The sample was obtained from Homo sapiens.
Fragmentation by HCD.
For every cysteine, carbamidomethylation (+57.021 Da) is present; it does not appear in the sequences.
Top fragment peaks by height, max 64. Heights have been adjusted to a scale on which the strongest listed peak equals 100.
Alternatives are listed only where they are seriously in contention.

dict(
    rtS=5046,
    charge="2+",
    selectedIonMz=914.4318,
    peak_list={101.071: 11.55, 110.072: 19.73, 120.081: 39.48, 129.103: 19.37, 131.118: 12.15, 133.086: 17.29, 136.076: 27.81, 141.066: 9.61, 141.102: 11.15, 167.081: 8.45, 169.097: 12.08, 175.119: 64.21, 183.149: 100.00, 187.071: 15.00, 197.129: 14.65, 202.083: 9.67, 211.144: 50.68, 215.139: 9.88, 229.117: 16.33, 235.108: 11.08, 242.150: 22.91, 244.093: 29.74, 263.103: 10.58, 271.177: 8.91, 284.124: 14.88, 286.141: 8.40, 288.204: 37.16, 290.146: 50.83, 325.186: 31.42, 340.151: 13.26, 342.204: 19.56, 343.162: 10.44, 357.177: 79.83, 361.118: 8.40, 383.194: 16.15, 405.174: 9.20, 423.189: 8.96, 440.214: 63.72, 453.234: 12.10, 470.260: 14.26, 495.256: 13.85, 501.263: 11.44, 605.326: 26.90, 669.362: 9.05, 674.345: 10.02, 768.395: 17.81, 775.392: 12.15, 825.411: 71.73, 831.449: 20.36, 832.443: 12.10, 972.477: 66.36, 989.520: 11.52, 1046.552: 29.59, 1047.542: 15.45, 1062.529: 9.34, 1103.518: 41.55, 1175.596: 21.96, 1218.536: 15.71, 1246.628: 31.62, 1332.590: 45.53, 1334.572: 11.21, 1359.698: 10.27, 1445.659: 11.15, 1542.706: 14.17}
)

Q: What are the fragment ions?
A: 175.119: y1, 288.204: y2, 605.326: y5, 768.395: y6, 825.411: y7, 972.477: y8, 1103.518: y9, 1218.536: y10, 1332.590: y11, 1445.659: y12, 187.071: b2, 286.141: b3, 383.194: b4, 271.177: y2-NH3, 501.263: y4-NH3, 325.186: internal PLN, 343.162: internal LND, 361.118: internal NDM, 440.214: internal PLND, 120.081: F immonium, 136.076: Y immonium

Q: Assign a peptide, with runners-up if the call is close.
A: ADVPLNDMFGYSTELR (99%)